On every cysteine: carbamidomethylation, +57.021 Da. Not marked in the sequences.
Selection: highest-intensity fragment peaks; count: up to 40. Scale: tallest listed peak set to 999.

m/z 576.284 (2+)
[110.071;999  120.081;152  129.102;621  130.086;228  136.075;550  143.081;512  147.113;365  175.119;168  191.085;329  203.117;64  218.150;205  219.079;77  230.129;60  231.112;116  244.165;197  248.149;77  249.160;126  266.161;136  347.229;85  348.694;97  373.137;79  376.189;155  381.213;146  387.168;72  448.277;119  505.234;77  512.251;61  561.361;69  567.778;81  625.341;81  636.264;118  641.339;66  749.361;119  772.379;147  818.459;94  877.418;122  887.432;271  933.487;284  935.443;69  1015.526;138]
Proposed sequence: SMDEQLTSLK (0.99)
Molecular formula: C47H82N12O19S
Theoretical neutral mass: 1150.5540 Da
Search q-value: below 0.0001
Species: Mus musculus
Precursor neutral mass: 1150.553 Da
Residues the ladder does not order: S1-M2, E4-Q5, S8-L9
Explained peaks: 129.10 y1-18, 130.09 y1-17, 147.11 y1, 191.09 a2, 219.08 b2, 347.23 y3, 373.14 int(DEQ), 448.28 y4, 561.36 y5, 818.46 y7, 933.49 y8

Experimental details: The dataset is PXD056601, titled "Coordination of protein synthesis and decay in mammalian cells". Sample: Mus musculus. The enzyme used for digestion was trypsin. Instrument used: Orbitrap Exploris 480. Fragmentation used: HCD.